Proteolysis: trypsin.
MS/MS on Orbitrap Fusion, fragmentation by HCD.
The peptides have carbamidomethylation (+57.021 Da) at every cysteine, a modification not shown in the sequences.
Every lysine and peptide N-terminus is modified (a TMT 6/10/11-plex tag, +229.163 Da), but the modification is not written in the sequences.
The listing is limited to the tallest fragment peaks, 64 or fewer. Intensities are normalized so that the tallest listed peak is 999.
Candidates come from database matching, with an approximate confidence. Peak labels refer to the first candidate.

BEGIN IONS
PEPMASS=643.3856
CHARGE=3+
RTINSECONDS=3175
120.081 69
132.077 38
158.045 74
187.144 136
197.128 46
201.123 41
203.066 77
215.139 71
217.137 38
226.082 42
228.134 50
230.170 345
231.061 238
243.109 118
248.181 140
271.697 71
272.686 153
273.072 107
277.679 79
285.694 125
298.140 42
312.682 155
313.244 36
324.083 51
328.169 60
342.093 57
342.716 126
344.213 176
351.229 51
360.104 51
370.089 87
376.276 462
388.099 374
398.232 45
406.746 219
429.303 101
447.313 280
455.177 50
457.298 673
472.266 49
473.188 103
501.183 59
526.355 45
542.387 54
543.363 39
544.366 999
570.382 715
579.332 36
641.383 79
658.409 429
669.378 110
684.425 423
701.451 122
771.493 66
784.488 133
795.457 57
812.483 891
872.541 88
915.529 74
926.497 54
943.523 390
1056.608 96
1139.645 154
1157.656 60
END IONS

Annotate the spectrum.
187.144: internal LT-CO, 197.128: internal LT-H2O, 215.139: internal LT, 228.134: internal IN, 230.170: intact tag, 243.109: internal NQ, 272.686: y3++, 344.213: b1, 376.276: y1, 429.303: a2, 447.313: y2, 457.298: b2, 526.355: y3-H2O, 542.387: a3, 544.366: y3, 570.382: b3, 641.383: y4-NH3, 658.409: y4, 684.425: b4, 771.493: y5, 784.488: a5, 795.457: b5-NH3, 812.483: b5, 872.541: y6, 915.529: a6, 926.497: b6-NH3, 943.523: b6, 1056.608: b7, 1139.645: b8-H2O, 1157.656: b8

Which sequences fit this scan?
NLINQMLTINPAK
Match confidence: confident

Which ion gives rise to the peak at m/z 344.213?
At m/z 344.213: b1, corresponding to the first residue (N), charge 1+.

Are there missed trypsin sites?
Zero.